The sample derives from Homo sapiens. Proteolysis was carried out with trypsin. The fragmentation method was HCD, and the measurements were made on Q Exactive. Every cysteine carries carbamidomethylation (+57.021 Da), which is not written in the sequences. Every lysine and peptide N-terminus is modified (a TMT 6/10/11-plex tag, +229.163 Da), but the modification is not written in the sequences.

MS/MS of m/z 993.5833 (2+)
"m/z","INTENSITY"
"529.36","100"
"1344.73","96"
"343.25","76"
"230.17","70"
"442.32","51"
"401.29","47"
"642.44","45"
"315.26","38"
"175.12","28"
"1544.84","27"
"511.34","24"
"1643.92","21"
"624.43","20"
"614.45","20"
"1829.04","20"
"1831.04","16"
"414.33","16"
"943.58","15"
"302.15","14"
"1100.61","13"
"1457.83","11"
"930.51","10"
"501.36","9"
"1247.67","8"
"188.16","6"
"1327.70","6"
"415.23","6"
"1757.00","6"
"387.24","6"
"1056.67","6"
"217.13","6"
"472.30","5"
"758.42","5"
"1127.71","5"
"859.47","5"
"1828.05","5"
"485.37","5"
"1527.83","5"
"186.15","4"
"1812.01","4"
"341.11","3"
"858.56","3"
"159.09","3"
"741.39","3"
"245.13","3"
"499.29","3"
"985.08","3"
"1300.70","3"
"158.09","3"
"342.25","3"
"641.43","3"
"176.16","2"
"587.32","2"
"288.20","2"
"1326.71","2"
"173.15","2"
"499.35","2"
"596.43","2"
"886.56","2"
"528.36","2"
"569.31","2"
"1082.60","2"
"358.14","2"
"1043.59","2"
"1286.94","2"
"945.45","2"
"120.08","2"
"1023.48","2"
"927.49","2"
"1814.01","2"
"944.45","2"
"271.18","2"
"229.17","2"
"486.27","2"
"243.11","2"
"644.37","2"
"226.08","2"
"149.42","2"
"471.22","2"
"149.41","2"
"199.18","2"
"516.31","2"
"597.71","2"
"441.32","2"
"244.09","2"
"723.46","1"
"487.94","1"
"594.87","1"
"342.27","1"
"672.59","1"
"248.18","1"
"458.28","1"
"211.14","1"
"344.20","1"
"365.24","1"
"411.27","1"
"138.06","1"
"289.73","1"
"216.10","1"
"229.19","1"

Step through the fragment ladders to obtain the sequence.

Precursor record: m/z 993.5833 | charge 2+ | neutral mass 1985.152 Da.

y ions read from the C-terminal end; the starting point is water plus a proton (19.018):
y1 175.12: +156.10 = R
y2 288.20: +113.08 = L/I
y3 401.29: +113.09 = L/I
y4 516.31: +115.02 = D
y5 644.37: +128.06 = Q
y6 758.42: +114.05 = N
y7 859.47: +101.05 = T
y8 930.51: +71.04 = A
y9 1043.59: +113.08 = L/I
y10 1100.61: +57.02 = G
y11 1247.67: +147.06 = F
y12 1344.73: +97.06 = P
y14 1544.84: +200.11 = a gap that fits L/I + S, or T + V (order open)
y15 1643.92: +99.08 = V
What is left from the last y ion to MH+: 342.24 = L/I with the terminal +229.16

b series from the N-terminal end, starting value H+ (1.007):
b1 343.25: +342.24 = L/I with the terminal +229.16
b2 442.32: +99.07 = V
b3 529.36: +87.04 = S
b4 642.44: +113.08 = L/I
b6 886.56: +244.12 = a gap that fits F + P, or L/I + M (order open)
b7 943.58: +57.02 = G
b8 1056.67: +113.09 = L/I
b9 1127.71: +71.04 = A

The peptide that matches is LVSLPFGIATNQDLIR, with a calculated mass of 1985.151 Da. The mass differences alone cannot distinguish L from I.

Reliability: confident
Identified fragments: y1 175.12; y2 288.20; y3 401.29; y4 516.31; y5 644.37; y6 758.42; y7 859.47; y8 930.51; y9 1043.59; y10 1100.61; y11 1247.67; y12 1344.73; y14 1544.84; y15 1643.92; b1 343.25; b2 442.32; b3 529.36; b4 642.44; b6 886.56; b7 943.58; b8 1056.67; b9 1127.71; y1-NH3 158.09; y2-NH3 271.18; y4-NH3 499.29; y6-NH3 741.39; y10-H2O 1082.60; y12-NH3 1327.70; y14-NH3 1527.83; b3-H2O 511.34; b4-H2O 624.43; a1 315.26; a2 414.33; a3 501.36; a4 614.45; a6 858.56; parent-NH3²⁺ 985.08; internal-LP 211.14; internal-TN 216.10; internal-PF-CO 217.13; internal-NQ 243.11; internal-QD 244.09; internal-PF 245.13; internal-PFG 302.15; internal-NQD 358.14; internal-LPFG 415.23; internal-NQDL 471.22; internal-PFGIA 486.27; internal-PFGIAT 587.32; F immonium 120.08; tag ion 230.17